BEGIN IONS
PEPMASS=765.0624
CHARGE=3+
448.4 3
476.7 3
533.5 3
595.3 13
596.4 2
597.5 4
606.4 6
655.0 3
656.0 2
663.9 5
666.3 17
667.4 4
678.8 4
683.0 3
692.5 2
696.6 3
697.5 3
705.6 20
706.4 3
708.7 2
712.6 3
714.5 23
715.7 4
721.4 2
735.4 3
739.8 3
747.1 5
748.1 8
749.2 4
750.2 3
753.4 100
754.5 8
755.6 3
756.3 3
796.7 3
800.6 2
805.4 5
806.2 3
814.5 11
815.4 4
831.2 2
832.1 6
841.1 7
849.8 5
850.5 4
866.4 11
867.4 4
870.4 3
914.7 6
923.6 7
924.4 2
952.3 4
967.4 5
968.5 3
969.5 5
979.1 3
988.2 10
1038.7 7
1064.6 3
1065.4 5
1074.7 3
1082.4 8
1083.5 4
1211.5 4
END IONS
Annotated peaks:
ion	m/z
y5	595.3
y6 +A	666.3
y7 +S	753.4
y8 +L	866.4
y9 +T	967.4
b7	870.4
b8 +V	969.5
b11(2+) +LED	663.9
b12(2+) +T	714.5
b14(2+) +LS	814.5
b15(2+) +A	849.8
b17(2+) +FE	988.2
b12-H2O(2+) or b12-NH3(2+)	705.6
y5+i	596.4
y6+i	667.4
y7+i	754.5
y8+i	867.4
y9+i	968.5
First choice: QLITHNYVLEDTLSAFETAK
Estimated confidence: firm, 99%
PTMs: none
Formula: C103H161N25O34
Calculated mass: 2292.1638 Da
Source protein: Sorbitol dehydrogenase (BEMITA_LOCUS1160, A0A9P0A074)
Protein's organism: Bemisia tabaci
Residues whose order the peaks leave open: Q1-Y7, L9-D11, F16-E17, T18-K20

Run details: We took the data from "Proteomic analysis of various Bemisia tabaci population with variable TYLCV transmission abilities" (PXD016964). Organism: Bemisia tabaci. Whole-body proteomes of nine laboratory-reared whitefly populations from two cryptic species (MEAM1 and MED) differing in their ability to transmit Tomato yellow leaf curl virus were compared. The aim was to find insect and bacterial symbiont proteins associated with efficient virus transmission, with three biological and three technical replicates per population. Sample conditions: material: whole adult insects; medium: cotton seedlings. Proteolytic enzyme: trypsin. Spectra from LTQ Orbitrap Velos. Expect fragment mass errors of up to 0.5 m/z.